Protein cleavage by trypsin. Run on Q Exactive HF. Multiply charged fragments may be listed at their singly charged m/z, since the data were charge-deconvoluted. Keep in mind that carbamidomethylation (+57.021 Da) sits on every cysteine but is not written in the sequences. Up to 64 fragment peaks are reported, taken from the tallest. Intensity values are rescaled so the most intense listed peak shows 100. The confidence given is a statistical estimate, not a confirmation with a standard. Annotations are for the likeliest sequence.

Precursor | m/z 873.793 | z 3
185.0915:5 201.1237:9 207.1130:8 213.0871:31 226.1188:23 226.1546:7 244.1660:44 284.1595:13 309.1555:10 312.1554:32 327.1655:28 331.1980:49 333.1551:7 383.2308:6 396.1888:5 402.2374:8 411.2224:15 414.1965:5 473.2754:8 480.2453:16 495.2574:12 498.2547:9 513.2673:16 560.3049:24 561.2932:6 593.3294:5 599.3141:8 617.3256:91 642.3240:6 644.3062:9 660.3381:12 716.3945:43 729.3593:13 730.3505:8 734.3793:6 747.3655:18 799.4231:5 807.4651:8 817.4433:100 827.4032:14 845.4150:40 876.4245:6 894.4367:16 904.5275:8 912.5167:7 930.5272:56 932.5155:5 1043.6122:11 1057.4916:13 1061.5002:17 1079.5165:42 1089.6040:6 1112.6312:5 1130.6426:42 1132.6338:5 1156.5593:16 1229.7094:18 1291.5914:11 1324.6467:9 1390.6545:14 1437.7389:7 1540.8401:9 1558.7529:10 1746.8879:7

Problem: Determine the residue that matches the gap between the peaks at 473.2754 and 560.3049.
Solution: That is a gap of 87.0295, so it matches serine (S) (residue mass 87.0320).

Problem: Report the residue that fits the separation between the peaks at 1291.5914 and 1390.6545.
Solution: The gap equals 99.0631 and corresponds to valine (V), which has a residue mass of 99.0684.

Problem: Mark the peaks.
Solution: 185.09 -> int. SP | 201.12 -> int. SL | 207.11 -> a2 | 213.09 -> int. PD | 226.12 -> int. PQ | 226.15 -> y2-H2O | 244.17 -> y2 | 309.16 -> int. PQT-H2O | 312.16 -> int. PDV | 327.17 -> int. PQT | 331.20 -> y3 | 333.16 -> int. FGQ | 402.24 -> y4 | 411.22 -> int. PDVV | 414.20 -> int. PQTS | 473.28 -> y5 | 498.25 -> int. PDVVS | 513.27 -> int. PQTSV | 560.30 -> y6 | 599.31 -> y7-H2O | 617.33 -> y7 | 660.34 -> int. PQTSVF | 716.39 -> y8 | 729.36 -> b7-H2O | 747.37 -> b7 | 817.44 -> y9 | 876.42 -> b8-H2O | 894.44 -> b8 | 912.52 -> y10-H2O | 930.53 -> y10 | 1043.61 -> y11 | 1061.50 -> b10-H2O | 1079.52 -> b10 | 1112.63 -> y12-H2O | 1130.64 -> y12 | 1229.71 -> y13 | 1291.59 -> b12 | 1390.65 -> b13 | 1558.75 -> b15-H2O

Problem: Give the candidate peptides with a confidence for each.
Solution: AYPQTSVFGQPDVVSLLTVGSAASPK
Certainty: near certain